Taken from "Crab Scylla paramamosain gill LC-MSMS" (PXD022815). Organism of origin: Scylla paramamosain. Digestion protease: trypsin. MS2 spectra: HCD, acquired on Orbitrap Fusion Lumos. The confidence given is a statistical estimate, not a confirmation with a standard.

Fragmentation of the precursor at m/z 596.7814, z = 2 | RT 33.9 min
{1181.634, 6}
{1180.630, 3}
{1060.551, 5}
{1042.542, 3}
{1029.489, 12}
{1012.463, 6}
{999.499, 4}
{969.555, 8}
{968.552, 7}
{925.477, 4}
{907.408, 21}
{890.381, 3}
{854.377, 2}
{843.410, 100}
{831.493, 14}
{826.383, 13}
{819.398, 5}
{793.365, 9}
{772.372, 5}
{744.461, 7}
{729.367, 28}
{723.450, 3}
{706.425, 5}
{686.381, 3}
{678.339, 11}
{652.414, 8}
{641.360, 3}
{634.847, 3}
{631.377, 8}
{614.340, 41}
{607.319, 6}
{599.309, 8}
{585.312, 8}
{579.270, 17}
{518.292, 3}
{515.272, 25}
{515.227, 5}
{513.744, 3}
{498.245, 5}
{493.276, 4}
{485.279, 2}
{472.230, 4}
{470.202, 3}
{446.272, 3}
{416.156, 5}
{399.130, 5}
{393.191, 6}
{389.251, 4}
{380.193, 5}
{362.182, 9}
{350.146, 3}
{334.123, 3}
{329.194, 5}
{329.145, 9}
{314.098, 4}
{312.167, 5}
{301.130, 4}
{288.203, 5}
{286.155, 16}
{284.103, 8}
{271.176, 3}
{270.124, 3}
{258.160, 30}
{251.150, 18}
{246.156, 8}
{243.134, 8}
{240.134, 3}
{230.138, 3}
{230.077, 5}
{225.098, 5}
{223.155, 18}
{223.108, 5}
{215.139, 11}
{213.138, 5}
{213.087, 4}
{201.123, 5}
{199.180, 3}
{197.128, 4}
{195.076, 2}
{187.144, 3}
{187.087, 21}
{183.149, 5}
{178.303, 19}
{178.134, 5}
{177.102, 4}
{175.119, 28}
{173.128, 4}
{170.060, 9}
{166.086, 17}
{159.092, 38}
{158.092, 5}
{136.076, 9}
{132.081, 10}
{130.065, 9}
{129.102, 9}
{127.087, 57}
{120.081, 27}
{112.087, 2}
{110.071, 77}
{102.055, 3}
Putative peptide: VWNDVWM[Oxidation]AR (0.99)
PTMs: oxidation on M7 | Elemental formula: C54H77N15O14S | Explained intensity: 39% | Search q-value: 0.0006 | Taxon: Scylla paramamosain | Neutral mass: 1191.548 Da
Assignments: 843.410 = y7-CH4SO, 614.340 = y5-CH4SO, 159.092 = immonium W, 258.160 = a2, 729.367 = y6-CH4SO, 175.119 = y1, 515.272 = y4-CH4SO, 907.408 = y7, 579.270 = y4, 286.155 = b2, 1029.489 = y8-CH4SO, 678.339 = y5, 793.365 = y6, 246.156 = y2, 393.191 = y3, 329.194 = y3-CH4SO, 158.092 = y1-NH3, 515.227 = b4, 890.381 = y7-NH3, 112.087 = immonium R-NH3